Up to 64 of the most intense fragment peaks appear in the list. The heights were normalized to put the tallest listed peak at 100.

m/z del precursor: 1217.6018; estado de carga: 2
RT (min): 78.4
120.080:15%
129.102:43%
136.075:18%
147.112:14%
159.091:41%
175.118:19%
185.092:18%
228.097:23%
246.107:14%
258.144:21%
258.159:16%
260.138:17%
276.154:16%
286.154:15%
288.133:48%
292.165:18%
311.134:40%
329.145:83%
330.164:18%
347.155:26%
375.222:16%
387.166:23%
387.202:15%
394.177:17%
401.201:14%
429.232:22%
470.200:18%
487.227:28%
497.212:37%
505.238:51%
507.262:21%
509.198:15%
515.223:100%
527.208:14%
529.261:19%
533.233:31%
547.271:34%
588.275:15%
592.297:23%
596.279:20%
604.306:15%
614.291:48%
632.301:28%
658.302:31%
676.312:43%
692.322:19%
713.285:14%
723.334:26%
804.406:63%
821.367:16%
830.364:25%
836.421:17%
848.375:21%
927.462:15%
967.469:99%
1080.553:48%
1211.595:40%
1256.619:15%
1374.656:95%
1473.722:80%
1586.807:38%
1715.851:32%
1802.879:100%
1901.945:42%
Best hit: SGTTWVSEIVYMIYKEGDVEK - 99%
PTMs: none; Elemental formula: C110H168N24O36S; Theoretical neutral mass: 2433.1774 Da; Precursor mass error: +4.8 ppm; Explained intensity: 79%; Bond coverage: 17 of 20; Protein match: Sulfotransferase 1E1 (SULT1E1, P49888); Species: Homo sapiens; Observed mass: 2433.189 Da; Residues whose order the peaks leave open: S1-T3, G17-D18
Identified fragments: 129.102 -> y1-H2O | 136.075 -> Imm-Y | 147.112 -> y1 | 159.091 -> Imm-W | 228.097 -> b3-H2O | 246.107 -> b3 | 258.144 -> y2-H2O | 258.159 -> int. WV-CO | 260.138 -> int. TW-CO | 276.154 -> y2 | 286.154 -> int. WV | 288.133 -> int. TW | 292.165 -> int. YK | 329.145 -> b4-H2O | 330.164 -> int. SEI | 347.155 -> b4 | 375.222 -> y3 | 387.202 -> int. TWV | 394.177 -> int. VYM | 429.232 -> int. VSEI | 505.238 -> a5 | 507.262 -> int. IVYM | 515.223 -> b5-H2O | 529.261 -> y5-H2O | 533.233 -> b5 | 547.271 -> y5 | 604.306 -> a6 | 614.291 -> b6-H2O | 632.301 -> b6 | 658.302 -> y6-H2O | 676.312 -> y6 | 804.406 -> y7 | 830.364 -> b8-H2O | 848.375 -> b8 | 967.469 -> y8 | 1080.553 -> y9 | 1211.595 -> y10 | 1374.656 -> y11 | 1473.722 -> y12 | 1586.807 -> y13 | 1715.851 -> y14 | 1802.879 -> y15 | 1901.945 -> y16

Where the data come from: The analysed material came from Homo sapiens. Recorded for this sample: clinical group: histologically normal; time: fetal; material: liver; extract: basic reversed-phase peptide fractionation; method: basic reversed-phase fractionation, LTQ Orbitrap Elite; fraction: 02. Proteins were digested with trypsin. Fragmentation used: HCD.